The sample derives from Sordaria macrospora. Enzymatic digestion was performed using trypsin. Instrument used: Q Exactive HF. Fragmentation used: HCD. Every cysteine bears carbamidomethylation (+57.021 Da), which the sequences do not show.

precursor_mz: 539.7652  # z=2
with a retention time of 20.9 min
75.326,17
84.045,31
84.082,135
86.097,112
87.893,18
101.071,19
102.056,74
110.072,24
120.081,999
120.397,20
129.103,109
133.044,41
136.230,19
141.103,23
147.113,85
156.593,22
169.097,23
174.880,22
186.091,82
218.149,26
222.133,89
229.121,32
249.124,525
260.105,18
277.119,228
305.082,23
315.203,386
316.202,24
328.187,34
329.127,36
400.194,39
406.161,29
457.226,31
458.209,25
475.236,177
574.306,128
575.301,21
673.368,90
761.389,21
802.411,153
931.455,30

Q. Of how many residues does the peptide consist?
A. Residue count: 9.

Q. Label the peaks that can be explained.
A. y1 147.113, y2 218.149, y3 315.203, y4 475.236, y5 574.306, y6 673.368, y7 802.411, y8 931.455, b2 277.119, b3 406.161, y1-H2O 129.103, y4-NH3 458.209, y8-H2O++ 457.226, a2 249.124, internal PA-CO 141.103, internal PA 169.097, internal VC 260.105, internal EVV 328.187, internal CPA 329.127, imm(E-H2O) 84.045, imm(K-NH3) 84.082, imm(E) 102.056, imm(F) 120.081, imm(C(cam)) 133.044

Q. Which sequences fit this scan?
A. FEEVVCPAK
Estimated probability: 0.99
Competing matches: none

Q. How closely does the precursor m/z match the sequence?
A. The theoretical m/z is 539.7655, which gives an error of -0.6 ppm.

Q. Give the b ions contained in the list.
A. b2 and b3.

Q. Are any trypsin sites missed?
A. No missed cleavages.

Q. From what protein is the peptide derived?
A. Uridylate kinase (SMACR_00632, A0A8S8ZXP7), residues 238 to 246.